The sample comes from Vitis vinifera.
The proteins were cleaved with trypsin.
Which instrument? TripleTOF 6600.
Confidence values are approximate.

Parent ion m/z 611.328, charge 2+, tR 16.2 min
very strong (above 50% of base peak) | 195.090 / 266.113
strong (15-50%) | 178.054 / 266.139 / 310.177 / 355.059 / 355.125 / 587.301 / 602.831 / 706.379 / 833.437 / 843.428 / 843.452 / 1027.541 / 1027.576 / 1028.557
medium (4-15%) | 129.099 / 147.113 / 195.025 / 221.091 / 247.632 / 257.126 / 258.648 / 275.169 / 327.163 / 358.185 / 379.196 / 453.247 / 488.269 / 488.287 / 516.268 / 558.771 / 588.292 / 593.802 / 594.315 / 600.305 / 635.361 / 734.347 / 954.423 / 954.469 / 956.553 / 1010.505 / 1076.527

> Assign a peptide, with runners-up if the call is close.
GHALHAFVNQK
Est. probability: 0.99

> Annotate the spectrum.
- 195.090: b2
- 843.452: y7
- 587.301: b6
- 706.379: y6
- 1027.576: y9
- 602.831: parent-NH3^2
- 833.437: b8
- 129.099: y1-H2O
- 147.113: y1
- 275.169: y2
- 379.196: b4
- 488.269: a5
- 488.287: y4
- 516.268: b5
- 635.361: y5
- 734.347: b7
- 956.553: y8
- 1010.505: y9-NH3

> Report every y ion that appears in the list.
y1, y2, y4, y5, y6, y7, y8 and y9.